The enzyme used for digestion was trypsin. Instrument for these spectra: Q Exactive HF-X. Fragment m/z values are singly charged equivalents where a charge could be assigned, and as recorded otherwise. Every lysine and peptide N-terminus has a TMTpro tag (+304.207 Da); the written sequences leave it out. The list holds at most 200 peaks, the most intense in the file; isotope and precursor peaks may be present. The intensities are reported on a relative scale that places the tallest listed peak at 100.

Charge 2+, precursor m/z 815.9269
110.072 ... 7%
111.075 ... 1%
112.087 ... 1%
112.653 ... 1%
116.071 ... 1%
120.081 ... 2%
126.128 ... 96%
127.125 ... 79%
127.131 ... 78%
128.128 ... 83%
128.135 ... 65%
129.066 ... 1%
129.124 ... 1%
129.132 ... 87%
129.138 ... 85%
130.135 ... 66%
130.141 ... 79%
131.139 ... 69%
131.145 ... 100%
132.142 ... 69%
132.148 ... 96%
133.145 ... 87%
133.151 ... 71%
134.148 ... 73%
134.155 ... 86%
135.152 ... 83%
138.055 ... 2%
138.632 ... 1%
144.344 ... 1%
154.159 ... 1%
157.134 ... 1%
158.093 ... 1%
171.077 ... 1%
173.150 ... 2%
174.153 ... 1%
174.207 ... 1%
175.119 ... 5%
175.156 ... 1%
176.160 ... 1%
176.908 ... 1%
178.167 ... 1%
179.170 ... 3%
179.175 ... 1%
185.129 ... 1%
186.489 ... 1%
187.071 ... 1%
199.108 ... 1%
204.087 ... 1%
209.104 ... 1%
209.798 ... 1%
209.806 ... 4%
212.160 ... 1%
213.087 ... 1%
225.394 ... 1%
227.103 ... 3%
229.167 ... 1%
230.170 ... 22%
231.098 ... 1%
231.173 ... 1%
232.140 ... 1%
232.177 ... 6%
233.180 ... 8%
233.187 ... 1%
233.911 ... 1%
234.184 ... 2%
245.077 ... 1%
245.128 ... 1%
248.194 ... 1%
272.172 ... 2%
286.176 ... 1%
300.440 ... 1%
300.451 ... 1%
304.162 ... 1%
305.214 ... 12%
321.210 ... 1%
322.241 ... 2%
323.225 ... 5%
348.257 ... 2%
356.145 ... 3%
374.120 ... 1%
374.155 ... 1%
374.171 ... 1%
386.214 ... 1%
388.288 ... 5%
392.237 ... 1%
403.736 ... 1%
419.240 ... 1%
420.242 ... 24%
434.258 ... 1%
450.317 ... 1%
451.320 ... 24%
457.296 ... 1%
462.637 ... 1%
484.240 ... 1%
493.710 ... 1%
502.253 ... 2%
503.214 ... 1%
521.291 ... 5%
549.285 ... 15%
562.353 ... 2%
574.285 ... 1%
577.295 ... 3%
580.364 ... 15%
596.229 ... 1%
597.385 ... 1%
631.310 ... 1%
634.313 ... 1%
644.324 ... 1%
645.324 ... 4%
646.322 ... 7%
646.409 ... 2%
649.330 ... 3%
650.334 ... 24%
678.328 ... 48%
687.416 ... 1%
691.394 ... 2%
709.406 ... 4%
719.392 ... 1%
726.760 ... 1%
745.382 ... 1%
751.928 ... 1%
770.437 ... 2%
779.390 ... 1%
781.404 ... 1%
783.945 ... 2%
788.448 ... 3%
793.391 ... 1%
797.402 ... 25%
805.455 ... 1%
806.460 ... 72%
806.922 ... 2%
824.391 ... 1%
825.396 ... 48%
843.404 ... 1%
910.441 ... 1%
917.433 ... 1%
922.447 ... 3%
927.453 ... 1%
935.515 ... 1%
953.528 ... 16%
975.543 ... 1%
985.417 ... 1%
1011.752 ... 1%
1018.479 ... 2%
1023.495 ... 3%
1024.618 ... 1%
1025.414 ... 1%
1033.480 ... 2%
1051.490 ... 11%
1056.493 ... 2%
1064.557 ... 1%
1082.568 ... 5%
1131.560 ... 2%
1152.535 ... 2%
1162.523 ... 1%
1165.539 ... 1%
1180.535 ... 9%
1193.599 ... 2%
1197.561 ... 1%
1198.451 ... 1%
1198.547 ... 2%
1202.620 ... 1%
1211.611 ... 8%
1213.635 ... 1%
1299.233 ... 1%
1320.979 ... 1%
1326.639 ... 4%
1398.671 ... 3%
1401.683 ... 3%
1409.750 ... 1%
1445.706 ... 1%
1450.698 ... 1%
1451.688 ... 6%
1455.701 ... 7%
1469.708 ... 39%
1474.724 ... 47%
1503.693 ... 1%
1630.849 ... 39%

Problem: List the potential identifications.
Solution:
  DEEFPEQ[+0.9840]K, very high, 99%

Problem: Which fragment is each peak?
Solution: 131.15: reporter; 132.15: reporter; 126.13: reporter; 133.15: reporter; 129.13: reporter; 134.16: reporter; 129.14: reporter; 128.13: reporter; 135.15: reporter; 127.13: reporter; 130.14: reporter; 127.13: reporter; 134.15: reporter; 806.46: y4; 133.15: reporter; 131.14: reporter; 132.14: reporter; 130.14: reporter; 128.14: reporter; 825.40: b4; 678.33: b3; 1630.85: parent; 797.40: a4; 420.24: b1; 650.33: a3; 451.32: y1; 953.53: y5; 549.29: b2; 580.36: y2; 305.21: cleaved tag; 1051.49: b6; 1180.54: b7; 1211.61: y7; 521.29: a2; 1082.57: y6; 709.41: y3; 356.15: internal PEQ[+0.9840]; 1023.50: a6; 922.45: b5; 227.10: internal PE; 788.45: y4-18; 120.08: immonium F; 1193.60: y7-18; 562.35: y2-18; 1152.54: a7; 806.92: parent-18^2; 1033.48: b6-18; 691.39: y3-18; 1064.56: y6-18; 935.52: y5-18; 503.21: internal EEFP; 199.11: internal PE-28; 129.12: reporter; 245.13: internal FP; 374.17: internal EFP; 403.74: y4^2; 1162.52: b7-18

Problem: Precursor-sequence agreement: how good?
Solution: Referenced to the computed m/z of 815.9264, the error is +0.6 ppm.

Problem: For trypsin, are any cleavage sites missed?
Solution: No.

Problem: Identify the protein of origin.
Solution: Vinculin (VCL, P18206), residues 882 to 889.